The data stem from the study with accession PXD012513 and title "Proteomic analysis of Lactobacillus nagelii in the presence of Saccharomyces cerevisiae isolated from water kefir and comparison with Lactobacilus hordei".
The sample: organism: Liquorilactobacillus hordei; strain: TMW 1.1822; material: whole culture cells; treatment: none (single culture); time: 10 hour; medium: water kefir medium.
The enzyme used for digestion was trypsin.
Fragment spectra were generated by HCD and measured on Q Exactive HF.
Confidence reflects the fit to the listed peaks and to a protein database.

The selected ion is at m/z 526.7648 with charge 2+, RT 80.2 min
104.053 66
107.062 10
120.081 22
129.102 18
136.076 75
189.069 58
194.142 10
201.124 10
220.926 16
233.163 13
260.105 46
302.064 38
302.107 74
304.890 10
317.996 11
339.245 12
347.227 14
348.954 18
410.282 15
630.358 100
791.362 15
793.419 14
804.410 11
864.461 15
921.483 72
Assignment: MGAYPWSLK [99%]
Modified residues: none
Elemental formula: C50H73N11O12S
Monoisotopic mass: 1051.5161 Da
Precursor error: -1.0 ppm
Intensity explained: 64%
Backbone bonds with an ion: 5 of 8
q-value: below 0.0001
Neutral mass: 1051.515 Da
Residues whose order the peaks leave open: P5-W6, S7-K9
Peak labels: y5 = 630.358; imm(Y) = 136.076; y8 = 921.483; imm(M) = 104.053; b2 = 189.069; b3 = 260.105; y1-H2O = 129.102; y7 = 864.461; y6 = 793.419; y3 = 347.227; int. SL = 201.124